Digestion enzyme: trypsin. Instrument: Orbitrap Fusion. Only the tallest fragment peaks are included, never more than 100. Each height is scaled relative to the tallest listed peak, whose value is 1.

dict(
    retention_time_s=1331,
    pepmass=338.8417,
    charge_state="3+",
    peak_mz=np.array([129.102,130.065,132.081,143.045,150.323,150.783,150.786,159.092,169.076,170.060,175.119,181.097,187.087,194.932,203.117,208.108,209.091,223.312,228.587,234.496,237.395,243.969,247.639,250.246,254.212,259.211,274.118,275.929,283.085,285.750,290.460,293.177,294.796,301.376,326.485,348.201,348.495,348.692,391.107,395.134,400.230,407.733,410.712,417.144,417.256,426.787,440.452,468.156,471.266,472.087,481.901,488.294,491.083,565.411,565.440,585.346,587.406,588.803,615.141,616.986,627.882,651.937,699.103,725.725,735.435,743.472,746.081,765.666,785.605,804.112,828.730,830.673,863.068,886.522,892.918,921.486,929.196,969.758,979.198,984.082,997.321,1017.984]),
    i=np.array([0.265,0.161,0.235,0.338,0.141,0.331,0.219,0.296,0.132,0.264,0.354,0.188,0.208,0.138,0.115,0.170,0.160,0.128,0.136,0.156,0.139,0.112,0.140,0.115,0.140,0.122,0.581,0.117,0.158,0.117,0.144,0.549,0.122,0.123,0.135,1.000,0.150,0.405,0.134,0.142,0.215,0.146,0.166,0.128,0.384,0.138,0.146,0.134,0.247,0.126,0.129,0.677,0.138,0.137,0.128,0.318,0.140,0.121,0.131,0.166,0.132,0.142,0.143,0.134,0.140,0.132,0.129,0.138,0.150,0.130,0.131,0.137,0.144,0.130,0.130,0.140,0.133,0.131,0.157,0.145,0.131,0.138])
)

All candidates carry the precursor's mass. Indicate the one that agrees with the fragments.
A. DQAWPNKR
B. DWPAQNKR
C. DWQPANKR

It's C: DWQPANKR. Matching the b and y ions to the spectrum gives 2 for A, 2 for B and 5 for C.

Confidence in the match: fairly confident, 95%
Matched peaks: y1 at 175.12, y3 at 417.26, y4 at 488.29, y5 at 585.35, y5 2+ at 293.18, y3-NH3 at 400.23, y4-NH3 at 471.27, y6-NH3 2+ at 348.69, a2 at 274.12, immonium W at 159.09